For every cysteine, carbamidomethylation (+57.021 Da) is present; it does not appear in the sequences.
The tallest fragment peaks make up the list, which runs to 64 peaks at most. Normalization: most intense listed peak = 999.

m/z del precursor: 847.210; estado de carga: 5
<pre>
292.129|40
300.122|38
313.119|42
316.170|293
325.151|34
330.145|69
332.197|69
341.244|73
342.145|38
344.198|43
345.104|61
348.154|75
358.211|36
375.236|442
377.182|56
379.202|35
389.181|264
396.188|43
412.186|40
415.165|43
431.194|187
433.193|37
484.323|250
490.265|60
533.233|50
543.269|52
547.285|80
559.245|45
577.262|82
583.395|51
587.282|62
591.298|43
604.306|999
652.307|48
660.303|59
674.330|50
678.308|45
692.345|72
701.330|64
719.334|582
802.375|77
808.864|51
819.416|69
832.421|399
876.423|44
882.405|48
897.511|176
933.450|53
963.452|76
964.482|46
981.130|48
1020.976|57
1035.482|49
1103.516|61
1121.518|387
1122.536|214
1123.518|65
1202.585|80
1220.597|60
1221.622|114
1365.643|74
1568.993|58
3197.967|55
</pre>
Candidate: MALFQTPSYTQPYQGSSVTLSTEAFLYVGTMLDGGDLSR
Chance of being right: 0.90
Also possible: none close
Modifications: none | Monoisotopic mass: 4231.0130 Da | Bond coverage: 14 of 38 | Organism: Homo sapiens | Measured neutral mass: 4231.014 Da | Order taken from the database: M1-L3, F4-Q5, P7-S8, Y9-P12, Y13-Y27, G29-T30, L37-R39
Marked peaks:
m/z 604.31: y6
m/z 719.33: y7
m/z 375.24: y3
m/z 832.42: y8
m/z 1121.52: y11
m/z 316.17: b3
m/z 389.18: int QPY
m/z 1122.54: b10-H2O
m/z 577.26: int PSYTQ
m/z 547.29: y5
m/z 1202.59: y12-H2O
m/z 963.45: y9
m/z 348.15: int PSY
m/z 1365.64: b12
m/z 692.35: b6
m/z 332.20: int ALF
m/z 330.15: int PSY-H2O
m/z 1123.52: b10-NH3
m/z 587.28: y6-NH3
m/z 1103.52: y11-H2O
m/z 345.10: int DGGD
m/z 490.27: y4
m/z 1220.60: y12
m/z 377.18: int FQT
m/z 533.23: int PYQGS
m/z 674.33: b6-H2O
m/z 876.42: b8
m/z 591.30: b5
m/z 292.13: int YQ
m/z 358.21: y3-NH3

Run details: Species: Homo sapiens. Sample conditions: material: urinary exosomes. The sample was digested using trypsin. Fragmentation by HCD.